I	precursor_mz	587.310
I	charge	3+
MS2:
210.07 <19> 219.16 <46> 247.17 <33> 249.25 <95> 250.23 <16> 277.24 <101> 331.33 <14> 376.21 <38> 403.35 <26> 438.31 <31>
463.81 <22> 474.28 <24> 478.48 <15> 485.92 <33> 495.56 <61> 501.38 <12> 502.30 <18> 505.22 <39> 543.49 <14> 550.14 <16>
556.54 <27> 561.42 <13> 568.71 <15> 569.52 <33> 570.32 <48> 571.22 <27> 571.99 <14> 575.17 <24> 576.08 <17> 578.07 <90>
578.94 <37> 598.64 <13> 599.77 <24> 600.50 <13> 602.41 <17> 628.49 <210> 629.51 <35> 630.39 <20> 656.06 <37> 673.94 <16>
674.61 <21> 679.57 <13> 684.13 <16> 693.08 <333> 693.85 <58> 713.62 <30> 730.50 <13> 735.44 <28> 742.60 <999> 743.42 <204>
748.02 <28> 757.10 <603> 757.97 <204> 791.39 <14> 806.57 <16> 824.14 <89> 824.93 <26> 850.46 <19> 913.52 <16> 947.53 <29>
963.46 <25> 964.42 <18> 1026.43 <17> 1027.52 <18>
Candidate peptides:
* IYVEGSRPDIQVPMR, probability 99%
Molecular formula: C77H126N22O23S; Share of listed intensity explained: 46%; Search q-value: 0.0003
Annotated peaks:
249.25  a2
277.24  b2
376.21  b3
505.22  b4
556.54  y9++
599.77  y10++
628.49  y11++
693.08  y12++
742.60  y13++
824.14  y14++

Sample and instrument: Species listed for the study: Bathymodiolus thermophilus and Bathymodiolus azoricus. The sample: material: gill tissue. Proteins were cut into peptides with trypsin. The fragment scans are low resolution (about ±0.5 m/z).